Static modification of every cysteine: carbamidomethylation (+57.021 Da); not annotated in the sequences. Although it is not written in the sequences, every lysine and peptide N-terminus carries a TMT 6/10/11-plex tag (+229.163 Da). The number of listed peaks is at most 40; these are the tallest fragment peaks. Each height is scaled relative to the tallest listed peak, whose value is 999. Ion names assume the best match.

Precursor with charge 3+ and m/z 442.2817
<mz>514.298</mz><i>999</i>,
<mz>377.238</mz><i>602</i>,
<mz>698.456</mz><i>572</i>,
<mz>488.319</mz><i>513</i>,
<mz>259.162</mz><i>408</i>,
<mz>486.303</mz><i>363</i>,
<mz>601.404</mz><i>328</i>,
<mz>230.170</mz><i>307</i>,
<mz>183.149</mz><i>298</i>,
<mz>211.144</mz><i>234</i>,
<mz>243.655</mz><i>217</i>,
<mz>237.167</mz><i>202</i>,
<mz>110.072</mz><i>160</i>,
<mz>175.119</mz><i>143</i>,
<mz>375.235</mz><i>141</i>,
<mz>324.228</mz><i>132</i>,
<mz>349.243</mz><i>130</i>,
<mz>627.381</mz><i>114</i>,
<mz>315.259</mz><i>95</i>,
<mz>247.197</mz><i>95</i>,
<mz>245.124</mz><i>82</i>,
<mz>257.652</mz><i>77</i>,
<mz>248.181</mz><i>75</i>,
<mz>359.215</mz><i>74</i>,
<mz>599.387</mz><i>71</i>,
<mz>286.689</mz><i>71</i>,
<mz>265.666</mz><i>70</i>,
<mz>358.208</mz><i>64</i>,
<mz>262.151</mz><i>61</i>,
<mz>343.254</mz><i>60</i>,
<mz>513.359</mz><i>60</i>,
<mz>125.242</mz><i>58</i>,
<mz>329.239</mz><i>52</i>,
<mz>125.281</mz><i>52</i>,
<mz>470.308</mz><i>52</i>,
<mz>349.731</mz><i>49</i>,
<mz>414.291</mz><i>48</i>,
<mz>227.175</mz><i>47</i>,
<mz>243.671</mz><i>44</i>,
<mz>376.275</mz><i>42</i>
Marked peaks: 175.12 (y1), 262.15 (y2), 375.24 (y3), 488.32 (y4), 601.40 (y5), 698.46 (y6), 349.73 (y6²⁺), 377.24 (b1), 514.30 (b2), 257.65 (b2²⁺), 627.38 (b3), 245.12 (y2-NH3), 358.21 (y3-NH3), 470.31 (y4-H2O), 349.24 (a1), 486.30 (a2), 599.39 (a3), 183.15 (int. IP-CO), 211.14 (int. IP), 227.18 (int. LL), 324.23 (int. IPL), 110.07 (H immonium), 230.17 (tag ion)
Best match: FHIPLLLSR
Match probability: 99%
Formula: C61[13C]4H106N15[15N]O13
Backbone bonds with an ion: 8 of 8
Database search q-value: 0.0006
Residues whose order the peaks leave open: none

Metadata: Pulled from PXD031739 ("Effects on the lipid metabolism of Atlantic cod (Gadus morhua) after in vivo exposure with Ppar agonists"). Species sampled: Gadus morhua. Sample details: material: liver. The peptides result from digestion with trypsin. Which instrument and fragmentation? Q Exactive and HCD.